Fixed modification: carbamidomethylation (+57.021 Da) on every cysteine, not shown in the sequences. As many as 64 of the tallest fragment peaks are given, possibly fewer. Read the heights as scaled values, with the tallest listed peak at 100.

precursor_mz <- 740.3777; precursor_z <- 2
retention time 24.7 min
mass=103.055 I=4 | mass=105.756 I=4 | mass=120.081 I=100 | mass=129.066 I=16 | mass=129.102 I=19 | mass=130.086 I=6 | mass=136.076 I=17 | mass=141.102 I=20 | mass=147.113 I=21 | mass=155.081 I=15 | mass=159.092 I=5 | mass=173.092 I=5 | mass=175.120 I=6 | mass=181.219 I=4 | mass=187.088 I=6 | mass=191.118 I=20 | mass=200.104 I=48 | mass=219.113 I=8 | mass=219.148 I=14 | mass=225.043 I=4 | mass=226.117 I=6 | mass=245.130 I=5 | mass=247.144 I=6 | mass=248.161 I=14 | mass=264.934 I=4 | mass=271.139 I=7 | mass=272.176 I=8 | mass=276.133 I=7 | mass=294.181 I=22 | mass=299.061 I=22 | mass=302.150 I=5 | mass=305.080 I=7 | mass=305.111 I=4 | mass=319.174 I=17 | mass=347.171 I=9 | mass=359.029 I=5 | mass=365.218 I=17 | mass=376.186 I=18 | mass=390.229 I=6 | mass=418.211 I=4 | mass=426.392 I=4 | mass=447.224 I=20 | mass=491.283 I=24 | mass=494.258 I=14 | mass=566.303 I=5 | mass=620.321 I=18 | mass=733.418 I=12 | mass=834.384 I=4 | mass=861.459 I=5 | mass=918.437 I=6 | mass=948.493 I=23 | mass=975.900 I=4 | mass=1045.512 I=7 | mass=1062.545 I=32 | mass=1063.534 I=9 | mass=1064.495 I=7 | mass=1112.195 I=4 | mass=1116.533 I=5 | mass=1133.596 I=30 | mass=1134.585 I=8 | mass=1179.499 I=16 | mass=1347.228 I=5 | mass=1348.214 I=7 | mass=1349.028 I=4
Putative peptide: AGAFANSQLETAATK
Est. probability: 0.99
Close rivals: none
Mods: none
Mass error: +2.9 ppm
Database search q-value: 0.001
Source protein: ATP citrate synthase (acl1, A0A8S8ZNB4)
Position in protein: 321-335
Organism: Sordaria macrospora
Specificity: one end was not made by the enzyme
Order not fixed by the main ion series: A1-G2
Fragment matches:
mass=103.055 I=4 ann=unassigned | mass=105.756 I=4 ann=unassigned | mass=120.081 I=100 ann=imm(F) | mass=129.066 I=16 ann=b2 | mass=129.102 I=19 ann=y1-H2O | mass=130.086 I=6 ann=y1-NH3 | mass=136.076 I=17 ann=unassigned | mass=141.102 I=20 ann=unassigned | mass=147.113 I=21 ann=y1 | mass=155.081 I=15 ann=int. TA-H2O | mass=159.092 I=5 ann=unassigned | mass=173.092 I=5 ann=int. TA | mass=175.120 I=6 ann=unassigned | mass=181.219 I=4 ann=unassigned | mass=187.088 I=6 ann=unassigned | mass=191.118 I=20 ann=int. AF-CO | mass=200.104 I=48 ann=b3 | mass=219.113 I=8 ann=int. AF | mass=219.148 I=14 ann=unassigned | mass=225.043 I=4 ann=unassigned | mass=226.117 I=6 ann=unassigned | mass=245.130 I=5 ann=unassigned | mass=247.144 I=6 ann=unassigned | mass=248.161 I=14 ann=y2 | mass=264.934 I=4 ann=unassigned | mass=271.139 I=7 ann=unassigned | mass=272.176 I=8 ann=unassigned | mass=276.133 I=7 ann=int. GAF | mass=294.181 I=22 ann=unassigned | mass=299.061 I=22 ann=unassigned | mass=302.150 I=5 ann=unassigned | mass=305.080 I=7 ann=unassigned | mass=305.111 I=4 ann=unassigned | mass=319.174 I=17 ann=a4 | mass=347.171 I=9 ann=b4 | mass=359.029 I=5 ann=unassigned | mass=365.218 I=17 ann=unassigned | mass=376.186 I=18 ann=unassigned | mass=390.229 I=6 ann=y4 | mass=418.211 I=4 ann=b5 | mass=426.392 I=4 ann=unassigned | mass=447.224 I=20 ann=unassigned | mass=491.283 I=24 ann=y5 | mass=494.258 I=14 ann=unassigned | mass=566.303 I=5 ann=unassigned | mass=620.321 I=18 ann=y6 | mass=733.418 I=12 ann=y7 | mass=834.384 I=4 ann=unassigned | mass=861.459 I=5 ann=y8 | mass=918.437 I=6 ann=unassigned | mass=948.493 I=23 ann=y9 | mass=975.900 I=4 ann=unassigned | mass=1045.512 I=7 ann=y10-NH3 | mass=1062.545 I=32 ann=y10 | mass=1063.534 I=9 ann=unassigned | mass=1064.495 I=7 ann=unassigned | mass=1112.195 I=4 ann=unassigned | mass=1116.533 I=5 ann=y11-NH3 | mass=1133.596 I=30 ann=y11 | mass=1134.585 I=8 ann=unassigned | mass=1179.499 I=16 ann=unassigned | mass=1347.228 I=5 ann=unassigned | mass=1348.214 I=7 ann=unassigned | mass=1349.028 I=4 ann=unassigned

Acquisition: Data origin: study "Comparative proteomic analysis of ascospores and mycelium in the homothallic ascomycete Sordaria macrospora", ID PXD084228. The analysed material came from Sordaria macrospora. Sample details: genotype: wild type; medium: SWG medium. Protease used: trypsin. MS2 spectra: HCD, acquired on Q Exactive HF.